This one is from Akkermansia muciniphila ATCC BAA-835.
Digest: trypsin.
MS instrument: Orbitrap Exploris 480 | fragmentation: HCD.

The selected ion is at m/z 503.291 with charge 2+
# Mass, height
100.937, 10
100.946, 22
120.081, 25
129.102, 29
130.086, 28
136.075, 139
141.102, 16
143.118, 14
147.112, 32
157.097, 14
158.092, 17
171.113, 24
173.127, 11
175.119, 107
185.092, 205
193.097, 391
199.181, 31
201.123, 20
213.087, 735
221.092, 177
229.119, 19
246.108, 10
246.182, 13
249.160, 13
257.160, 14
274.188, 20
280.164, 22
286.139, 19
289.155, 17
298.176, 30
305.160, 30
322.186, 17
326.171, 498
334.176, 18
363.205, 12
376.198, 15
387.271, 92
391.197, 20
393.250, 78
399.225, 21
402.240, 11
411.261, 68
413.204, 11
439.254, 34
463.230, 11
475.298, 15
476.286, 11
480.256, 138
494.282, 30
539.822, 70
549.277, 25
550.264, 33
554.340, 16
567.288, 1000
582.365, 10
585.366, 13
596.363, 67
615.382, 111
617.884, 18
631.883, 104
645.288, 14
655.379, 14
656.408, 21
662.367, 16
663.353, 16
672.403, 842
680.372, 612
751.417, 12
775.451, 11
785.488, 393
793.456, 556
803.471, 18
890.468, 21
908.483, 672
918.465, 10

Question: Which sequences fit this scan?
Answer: GYLGLDIVR
Confidence: 99%

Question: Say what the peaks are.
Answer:
136.075 → Y immonium
158.092 → y1-NH3
175.119 → y1
193.097 → a2
221.092 → b2
257.160 → y2-NH3
274.188 → y2
286.139 → int GLD
334.176 → b3
363.205 → a4
387.271 → y3
391.197 → b4
393.250 → y7^2
399.225 → int LGLD
494.282 → prec-H2O^2
615.382 → y5
655.379 → y6-NH3
672.403 → y6
785.488 → y7